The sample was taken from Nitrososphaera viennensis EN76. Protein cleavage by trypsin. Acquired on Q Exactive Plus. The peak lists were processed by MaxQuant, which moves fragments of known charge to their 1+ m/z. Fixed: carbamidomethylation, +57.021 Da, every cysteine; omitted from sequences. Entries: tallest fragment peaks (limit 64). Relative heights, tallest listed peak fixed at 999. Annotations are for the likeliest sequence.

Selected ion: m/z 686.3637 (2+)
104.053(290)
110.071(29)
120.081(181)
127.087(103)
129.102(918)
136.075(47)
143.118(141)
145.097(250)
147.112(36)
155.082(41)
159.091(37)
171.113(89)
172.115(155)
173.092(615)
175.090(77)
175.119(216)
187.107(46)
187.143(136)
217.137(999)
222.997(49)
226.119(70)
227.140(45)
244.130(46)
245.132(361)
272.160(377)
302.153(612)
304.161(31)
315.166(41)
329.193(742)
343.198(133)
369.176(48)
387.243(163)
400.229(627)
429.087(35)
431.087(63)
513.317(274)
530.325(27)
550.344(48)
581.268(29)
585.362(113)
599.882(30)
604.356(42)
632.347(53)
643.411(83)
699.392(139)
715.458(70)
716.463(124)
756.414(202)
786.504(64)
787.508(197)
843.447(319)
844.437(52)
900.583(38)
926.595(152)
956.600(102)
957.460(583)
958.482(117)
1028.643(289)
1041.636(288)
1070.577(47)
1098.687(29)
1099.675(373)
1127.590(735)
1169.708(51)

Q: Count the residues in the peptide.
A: Residue count: 13.

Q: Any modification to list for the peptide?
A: No, none to report.

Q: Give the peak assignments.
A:
175.119 → y1 +R
329.193 → y3 +PG
400.229 → y4 +A
513.317 → y5 +I
699.392 → y6 +W
756.414 → y7 +G
843.447 → y8 +S
1070.577 → y10 +LN
1127.590 → y11 +G
245.132 → b2 +ML
302.153 → b3 +G
217.137 → a2
127.087 → int(PG-CO)
143.118 → int(LG-CO)
155.082 → int(PG)
171.113 → int(LG)
226.119 → int(APG)
315.166 → int(LNS)
104.053 → immonium M
159.091 → immonium W

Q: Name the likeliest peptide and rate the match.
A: MLGLNSGWIAPGR
Certainty: 99%